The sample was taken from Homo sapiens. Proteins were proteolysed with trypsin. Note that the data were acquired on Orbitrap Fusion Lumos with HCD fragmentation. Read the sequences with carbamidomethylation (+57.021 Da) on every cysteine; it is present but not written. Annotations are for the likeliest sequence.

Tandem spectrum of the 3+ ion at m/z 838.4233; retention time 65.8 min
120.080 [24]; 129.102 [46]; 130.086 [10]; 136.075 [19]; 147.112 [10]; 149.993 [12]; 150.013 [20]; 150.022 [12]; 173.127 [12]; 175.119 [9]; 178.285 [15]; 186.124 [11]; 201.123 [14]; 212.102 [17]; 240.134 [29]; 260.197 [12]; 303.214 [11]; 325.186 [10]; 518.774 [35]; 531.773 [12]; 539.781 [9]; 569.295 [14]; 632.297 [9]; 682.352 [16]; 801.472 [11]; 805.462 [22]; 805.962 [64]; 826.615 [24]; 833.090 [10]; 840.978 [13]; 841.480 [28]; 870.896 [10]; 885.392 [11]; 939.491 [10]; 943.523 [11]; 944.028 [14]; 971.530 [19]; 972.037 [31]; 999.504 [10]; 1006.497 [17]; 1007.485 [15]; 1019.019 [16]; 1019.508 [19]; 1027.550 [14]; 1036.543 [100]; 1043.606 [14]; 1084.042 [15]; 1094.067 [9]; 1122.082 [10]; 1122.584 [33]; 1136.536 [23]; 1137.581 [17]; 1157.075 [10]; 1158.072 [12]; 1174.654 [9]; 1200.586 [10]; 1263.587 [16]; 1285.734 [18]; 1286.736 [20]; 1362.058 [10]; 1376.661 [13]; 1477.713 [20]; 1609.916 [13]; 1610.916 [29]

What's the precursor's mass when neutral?
In daltons, 2512.248, from (m/z − 1.00728) × 3.

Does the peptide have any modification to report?
The answer is no.

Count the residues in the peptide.
The peptide has 21 residues.

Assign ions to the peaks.
147.112 [y1] | 303.214 [y2] | 682.352 [y5] | 939.491 [y8] | 1036.543 [y9] | 518.774 [y9++] | 1137.581 [y10] | 569.295 [y10++] | 1019.019 [y17++] | 1157.075 [y19++] | 1200.586 [y20++] | 201.123 [b2] | 1006.497 [b8] | 1263.587 [b10] | 632.297 [b10++] | 1376.661 [b11] | 1477.713 [b12] | 129.102 [y1-H2O] | 130.086 [y1-NH3] | 1019.508 [y9-NH3] | 173.127 [a2] | 120.080 [imm F] | 136.075 [imm Y]

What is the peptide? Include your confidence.
ISFELMREPCITPSGITYDRK 99%

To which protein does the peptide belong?
E3 ubiquitin-protein ligase CHIP (STUB1, Q9UNE7), residues 235 to 255.

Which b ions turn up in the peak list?
b2, b8, b10, b11 and b12.

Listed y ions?
y1, y2, y5, y8, y9, y10, y17, y19 and y20.